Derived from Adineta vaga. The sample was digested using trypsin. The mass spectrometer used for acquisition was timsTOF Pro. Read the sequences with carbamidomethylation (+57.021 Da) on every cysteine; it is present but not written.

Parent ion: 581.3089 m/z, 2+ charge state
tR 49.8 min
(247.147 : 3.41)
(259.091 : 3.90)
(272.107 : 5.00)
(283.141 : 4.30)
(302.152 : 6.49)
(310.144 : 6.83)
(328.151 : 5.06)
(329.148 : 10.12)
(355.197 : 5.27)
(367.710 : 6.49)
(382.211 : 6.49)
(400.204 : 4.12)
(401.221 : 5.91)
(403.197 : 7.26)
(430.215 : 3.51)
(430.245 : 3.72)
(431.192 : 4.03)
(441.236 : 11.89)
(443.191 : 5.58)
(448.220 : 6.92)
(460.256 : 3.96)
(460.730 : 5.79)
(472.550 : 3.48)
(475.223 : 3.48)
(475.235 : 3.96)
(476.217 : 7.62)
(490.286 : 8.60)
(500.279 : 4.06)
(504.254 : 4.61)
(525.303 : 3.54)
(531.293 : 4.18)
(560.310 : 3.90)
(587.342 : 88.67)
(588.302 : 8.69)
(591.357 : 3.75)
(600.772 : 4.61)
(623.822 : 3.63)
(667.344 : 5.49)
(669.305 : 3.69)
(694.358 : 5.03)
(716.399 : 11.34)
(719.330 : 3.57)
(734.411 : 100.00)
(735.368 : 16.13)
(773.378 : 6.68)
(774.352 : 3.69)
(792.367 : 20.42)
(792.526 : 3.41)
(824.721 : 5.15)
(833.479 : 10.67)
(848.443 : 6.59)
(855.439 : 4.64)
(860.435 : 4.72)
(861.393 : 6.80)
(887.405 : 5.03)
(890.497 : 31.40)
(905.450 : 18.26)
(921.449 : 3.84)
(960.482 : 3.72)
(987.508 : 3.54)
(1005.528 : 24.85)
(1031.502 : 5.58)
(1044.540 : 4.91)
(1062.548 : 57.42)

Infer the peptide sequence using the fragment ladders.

Given a precursor m/z of 581.3089 and a charge of 2+, the neutral mass equals 1160.603 Da.

y ions in order from the C-terminus, measured from water plus a proton (19.018):
y 490.286: +471.268 = a stretch of undetermined residues
y 587.342: +97.056 = P
y 734.411: +147.069 = F
y 833.479: +99.068 = V
y 890.497: +57.018 = G
y 1005.528: +115.031 = D
y 1062.548: +57.020 = G
MH+ - last y ion: 99.06 = V

b series from the N-terminal end, starting value H+ (1.007):
b 329.148: +328.141 = a stretch of undetermined residues
b 773.378: +444.230 = a stretch of undetermined residues
Remaining mass between the last b ion and MH+ - H2O: 370.22 = a stretch of undetermined residues

Given the precursor mass, the b ion at 773.378 and the y ion at 490.286 break bonds that are 101.05 apart: T

Sequence with mass gaps: VGDGVFPT(370.22 Da).

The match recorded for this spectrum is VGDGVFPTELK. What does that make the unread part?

370.22 Da is ELK, whose residues add up to 370.222.
The whole peptide comes to 1160.608 Da, against 1160.603 measured.

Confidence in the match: 99%
Peak annotations: 247.147 = int. VF | 328.151 = int. PTE | 329.148 = b4 | 367.710 = y6 2+ | 401.221 = int. GVFP | 441.236 = int. PTEL | 475.223 = int. FPTE | 490.286 = y4 | 587.342 = y5 | 716.399 = y6-H2O | 734.411 = y6 | 773.378 = b8 | 833.479 = y7 | 890.497 = y8 | 987.508 = y9-H2O | 1005.528 = y9 | 1044.540 = y10-H2O | 1062.548 = y10